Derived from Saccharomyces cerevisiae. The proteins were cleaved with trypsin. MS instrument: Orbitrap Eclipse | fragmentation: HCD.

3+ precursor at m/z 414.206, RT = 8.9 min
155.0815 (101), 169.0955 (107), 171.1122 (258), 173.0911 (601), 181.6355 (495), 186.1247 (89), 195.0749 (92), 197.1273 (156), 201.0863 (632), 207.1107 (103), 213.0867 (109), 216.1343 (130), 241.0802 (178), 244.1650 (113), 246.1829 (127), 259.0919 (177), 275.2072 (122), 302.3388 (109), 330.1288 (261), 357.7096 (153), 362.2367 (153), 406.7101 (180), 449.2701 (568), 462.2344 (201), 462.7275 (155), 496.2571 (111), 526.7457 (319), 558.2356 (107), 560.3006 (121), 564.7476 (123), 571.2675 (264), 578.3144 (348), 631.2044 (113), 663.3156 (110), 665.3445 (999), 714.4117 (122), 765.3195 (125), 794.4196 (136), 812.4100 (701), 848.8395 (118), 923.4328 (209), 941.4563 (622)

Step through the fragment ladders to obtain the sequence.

The precursor's neutral mass is 1239.596 Da, given m/z 414.206 and charge 3+.

y ions, from the C-terminus, starting at water plus a proton (19.018):
y2 275.2072: +256.1894 = possibly K + K
y3 362.2367: +87.0295 = S
y4 449.2701: +87.0334 = S
y5 578.3144: +129.0443 = E
y6 665.3445: +87.0301 = S
y7 812.4100: +147.0655 = F
y8 941.4563: +129.0463 = E
Whole peptide (MH+) minus the last y ion: 299.15 = perhaps L/I + W (order unknown)

That gives <299.15>EFSESS<256.1894>; these steps do not settle the rest.

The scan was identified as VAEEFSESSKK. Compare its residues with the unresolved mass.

VAE accounts for the 299.15 gap (calc. 299.148).
KK accounts for the 256.1894 gap (calc. 256.190).
The whole peptide comes to 1239.598 Da, against 1239.596 measured.

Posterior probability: 99%
Ions assigned: b2 at 171.1122 | internal AE-CO at 173.0911 | internal AE at 201.0863 | y4-H2O 2+ at 216.1343 | internal EE-H2O at 241.0802 | internal EE at 259.0919 | y2 at 275.2072 | internal AEE at 330.1288 | y3 at 362.2367 | y7 2+ at 406.7101 | y4 at 449.2701 | y9-H2O 2+ at 526.7457 | y5-H2O at 560.3006 | y10 2+ at 571.2675 | y5 at 578.3144 | y6 at 665.3445 | y7 at 812.4100 | y8 at 941.4563